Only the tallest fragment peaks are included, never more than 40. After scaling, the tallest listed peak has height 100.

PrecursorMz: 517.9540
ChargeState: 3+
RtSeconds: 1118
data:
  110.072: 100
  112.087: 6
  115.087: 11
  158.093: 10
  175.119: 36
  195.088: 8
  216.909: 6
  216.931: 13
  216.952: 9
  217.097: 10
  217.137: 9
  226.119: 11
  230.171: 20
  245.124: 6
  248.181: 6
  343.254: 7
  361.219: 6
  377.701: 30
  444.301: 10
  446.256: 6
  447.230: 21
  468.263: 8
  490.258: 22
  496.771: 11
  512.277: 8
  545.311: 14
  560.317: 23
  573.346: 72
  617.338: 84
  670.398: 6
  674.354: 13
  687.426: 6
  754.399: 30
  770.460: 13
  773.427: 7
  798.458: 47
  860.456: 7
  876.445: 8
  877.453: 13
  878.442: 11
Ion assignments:
175.119  y1 +R
447.230  y4 +GSQ
560.317  y5 +L
617.338  y6 +G
754.399  y7 +H
377.701  y7(2+)
490.258  y9(2+) +PQ
343.254  b1 +[TMT6plex]-L
444.301  b2 +T
573.346  b3 +E
670.398  b4 +P
798.458  b5 +Q
468.263  b6(2+) +H
496.771  b7(2+) +G
158.093  y1-NH3
770.460  a5
512.277  p-NH3(3+)
195.088  internal-HG
226.119  internal-PQ
110.072  imm. H
112.087  imm. R-NH3
230.171  tag ion
Rank 1: [TMT6plex]-LTEPQHGLGSQR
Conf.: firm
Other possibilities: -
Modified residues: a TMT 6/10/11-plex tag on the N-terminus | Chemical formula: C63[13C]4H111N20[15N]O21 | Calculated mass: 1550.8368 Da | Precursor mass error: +2.2 ppm | Intensity explained: 78% | Cleavages seen: 9 of 11 | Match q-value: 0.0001 | Stretches of unproven order: G9-Q11

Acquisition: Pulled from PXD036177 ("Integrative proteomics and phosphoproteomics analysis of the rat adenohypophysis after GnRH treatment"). Material from Rattus norvegicus was analysed. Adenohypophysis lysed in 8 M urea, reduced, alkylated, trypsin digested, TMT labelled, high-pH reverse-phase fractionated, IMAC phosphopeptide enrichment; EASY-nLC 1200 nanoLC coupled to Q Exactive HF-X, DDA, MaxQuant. Experimental condition: material: adenohypophysis; multiplexed conditions: negative control and GnRH (gonadorelin) treated. The digesting enzyme was trypsin. Which fragmentation method? HCD.